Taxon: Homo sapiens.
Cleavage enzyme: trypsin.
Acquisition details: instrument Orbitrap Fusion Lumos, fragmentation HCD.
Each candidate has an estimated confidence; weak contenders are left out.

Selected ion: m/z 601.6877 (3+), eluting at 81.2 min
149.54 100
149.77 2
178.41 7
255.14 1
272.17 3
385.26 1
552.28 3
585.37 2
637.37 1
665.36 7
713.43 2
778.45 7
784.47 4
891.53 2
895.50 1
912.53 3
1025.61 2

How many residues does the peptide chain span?
13 residues in total.

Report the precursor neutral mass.
From (m/z − 1.00728) × 3 we get 1802.041 Da.

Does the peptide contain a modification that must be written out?
Yes, modified as follows: a TMTpro tag on the N-terminus and carbamidomethylation on C1.

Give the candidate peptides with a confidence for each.
(+304.21)-C(+57.02)SLLLQAQSLLPR
Estimated confidence: 0.99

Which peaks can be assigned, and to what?
- 272.17: y2+
- 385.26: y3+
- 585.37: y5+
- 713.43: y6+
- 784.47: y7+
- 912.53: y8+
- 1025.61: y9+
- 552.28: b2+
- 665.36: b3+
- 778.45: b4+
- 891.53: b5+
- 255.14: y2-NH3+
- 895.50: y8-NH3+
- 637.37: a3+

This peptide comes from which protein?
Receptor for retinol uptake STRA6 (STRA6, Q9BX79), residues 585 to 597.

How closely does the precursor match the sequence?
The computed m/z is 601.6876; the error is therefore +0.2 ppm.